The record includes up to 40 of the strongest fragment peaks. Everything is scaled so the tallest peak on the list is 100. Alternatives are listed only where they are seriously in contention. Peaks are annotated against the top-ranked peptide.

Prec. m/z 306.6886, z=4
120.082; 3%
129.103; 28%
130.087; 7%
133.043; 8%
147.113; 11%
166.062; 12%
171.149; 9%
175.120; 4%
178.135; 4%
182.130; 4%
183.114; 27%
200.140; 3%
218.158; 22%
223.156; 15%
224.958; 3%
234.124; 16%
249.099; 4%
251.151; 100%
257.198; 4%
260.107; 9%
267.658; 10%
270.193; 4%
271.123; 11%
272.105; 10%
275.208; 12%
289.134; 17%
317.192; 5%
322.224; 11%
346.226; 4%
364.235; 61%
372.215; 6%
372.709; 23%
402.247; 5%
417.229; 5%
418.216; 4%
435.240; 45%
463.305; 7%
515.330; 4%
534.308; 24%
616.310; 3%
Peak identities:
mz,ion
147.11,y1
275.21,y2
435.24,y3
534.31,y4
267.66,y4 2+
317.19,y5 2+
251.15,b2
364.24,b3
463.31,b4
129.10,y1-H2O
130.09,y1-NH3
257.20,y2-H2O
417.23,y3-H2O
418.22,y3-NH3
372.71,y6-NH3 2+
346.23,b3-H2O
223.16,a2
260.11,int(VC[Carbamidomethyl])
289.13,int(C[Carbamidomethyl]K)
133.04,imm. C(cam)
Suggested sequence: LHIVQVVC[Carbamidomethyl]KK
Confidence: 0.99
PTMs: carbamidomethylation on C8
Monoisotopic mass: 1222.7220 Da
Precursor error: +2.7 ppm
Share of listed intensity explained: 71%
From protein: Chloride intracellular channel protein 1 (CLIC1, O00299)
Residues: 184-193
Taxon: Homo sapiens

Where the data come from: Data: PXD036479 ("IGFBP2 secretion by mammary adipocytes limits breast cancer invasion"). Biological source: Homo sapiens. The sample: material: conditioned medium; extract: GFP-trap immunoprecipitation after DTBP cross-linking. The peptides come from proteins digested with trypsin. Instrument used: Q Exactive HF. Fragmentation used: HCD.